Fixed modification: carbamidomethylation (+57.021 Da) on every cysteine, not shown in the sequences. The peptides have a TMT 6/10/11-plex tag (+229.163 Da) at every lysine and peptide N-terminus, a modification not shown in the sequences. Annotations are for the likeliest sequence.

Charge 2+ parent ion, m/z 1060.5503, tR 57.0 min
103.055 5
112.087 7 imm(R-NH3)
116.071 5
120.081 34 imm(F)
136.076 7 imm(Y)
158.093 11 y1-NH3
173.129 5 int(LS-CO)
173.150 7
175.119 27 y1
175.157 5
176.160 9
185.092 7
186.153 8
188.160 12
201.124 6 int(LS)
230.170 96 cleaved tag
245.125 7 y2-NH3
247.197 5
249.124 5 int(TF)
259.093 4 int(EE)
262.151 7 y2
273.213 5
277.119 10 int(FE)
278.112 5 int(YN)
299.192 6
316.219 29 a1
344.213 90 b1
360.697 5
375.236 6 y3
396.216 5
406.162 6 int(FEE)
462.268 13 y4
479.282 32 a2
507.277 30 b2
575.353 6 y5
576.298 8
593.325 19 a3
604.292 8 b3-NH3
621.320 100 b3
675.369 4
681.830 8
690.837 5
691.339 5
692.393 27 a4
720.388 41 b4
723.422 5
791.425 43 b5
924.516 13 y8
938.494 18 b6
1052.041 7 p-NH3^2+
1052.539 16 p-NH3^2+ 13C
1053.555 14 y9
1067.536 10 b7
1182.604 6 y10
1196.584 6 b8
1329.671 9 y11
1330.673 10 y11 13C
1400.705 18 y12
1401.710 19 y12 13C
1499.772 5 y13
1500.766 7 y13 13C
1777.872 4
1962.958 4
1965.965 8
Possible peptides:
1. NYNVAFEETTFLSLSR (confidence 0.99)
PTMs: only the fixed ones | Chemical formula: C93[13C]4H147N22[15N]O30 | Mass error: +3.4 ppm | Explained intensity: 86% | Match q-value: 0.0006 | Protein match: Striated muscle-specific serine/threonine-protein kinase (Speg, Q62407) | Organism: Mus musculus | Order not fixed by the main ion series: T9-F11

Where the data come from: Sampled organism(s): Mus musculus. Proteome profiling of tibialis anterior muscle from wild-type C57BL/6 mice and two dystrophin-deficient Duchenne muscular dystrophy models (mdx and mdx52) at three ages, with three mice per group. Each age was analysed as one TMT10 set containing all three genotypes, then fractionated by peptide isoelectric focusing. Sample conditions: strain: C57BL/6 background; material: tibialis anterior muscle; health: mixed: healthy and Duchenne muscular dystrophy models; time: 16 weeks of age; multiplexed genotypes: wild type, mdx, mdx52 (3 mice each); fraction: IEF fraction 53. Protease: trypsin. Instrument: Q Exactive, HCD.